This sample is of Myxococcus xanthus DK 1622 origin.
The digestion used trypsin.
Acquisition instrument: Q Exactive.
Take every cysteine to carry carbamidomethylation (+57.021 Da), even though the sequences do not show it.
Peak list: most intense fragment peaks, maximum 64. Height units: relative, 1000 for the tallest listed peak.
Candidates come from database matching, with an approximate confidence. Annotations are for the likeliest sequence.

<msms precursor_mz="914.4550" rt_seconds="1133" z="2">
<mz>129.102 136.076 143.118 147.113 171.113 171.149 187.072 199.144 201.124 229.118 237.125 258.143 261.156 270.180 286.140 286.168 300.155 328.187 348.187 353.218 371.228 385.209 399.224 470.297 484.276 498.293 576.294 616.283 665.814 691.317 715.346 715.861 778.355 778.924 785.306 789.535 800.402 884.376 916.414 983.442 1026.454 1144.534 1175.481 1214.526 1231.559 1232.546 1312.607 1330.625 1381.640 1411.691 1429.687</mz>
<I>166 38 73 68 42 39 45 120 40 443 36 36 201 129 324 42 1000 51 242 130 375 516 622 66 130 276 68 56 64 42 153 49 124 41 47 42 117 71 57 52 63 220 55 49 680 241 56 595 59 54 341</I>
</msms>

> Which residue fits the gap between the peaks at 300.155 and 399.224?
The residue matching the gap of 99.069 is valine (V), residue mass 99.068.

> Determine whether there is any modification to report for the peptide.
No modification to report.

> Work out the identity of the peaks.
{"147.113": "y1", "261.156": "y2", "348.187": "y3", "576.294": "y5", "691.317": "y6", "778.355": "y7", "1144.534": "y10", "1231.559": "y11", "616.283": "y11++", "1330.625": "y12", "665.814": "y12++", "1429.687": "y13", "715.346": "y13++", "800.402": "y15++", "229.118": "b2", "300.155": "b3", "399.224": "b4", "498.293": "b5", "1381.640": "b13", "129.102": "y1-H2O", "1026.454": "y9-NH3", "1214.526": "y11-NH3", "1312.607": "y12-H2O", "1411.691": "y13-H2O", "201.124": "a2", "371.228": "a4", "470.297": "a5", "143.118": "int AV-CO", "171.113": "int AV", "171.149": "int VV-CO", "187.072": "int DA", "199.144": "int VV", "270.180": "int AVV", "286.140": "int DAV", "385.209": "int DAVV"}

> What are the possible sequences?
{"IDAVVVSTQHSDEVSNK": "99%"}

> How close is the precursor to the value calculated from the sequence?
Since the calculated m/z is 914.4578, the error works out to -3.0 ppm.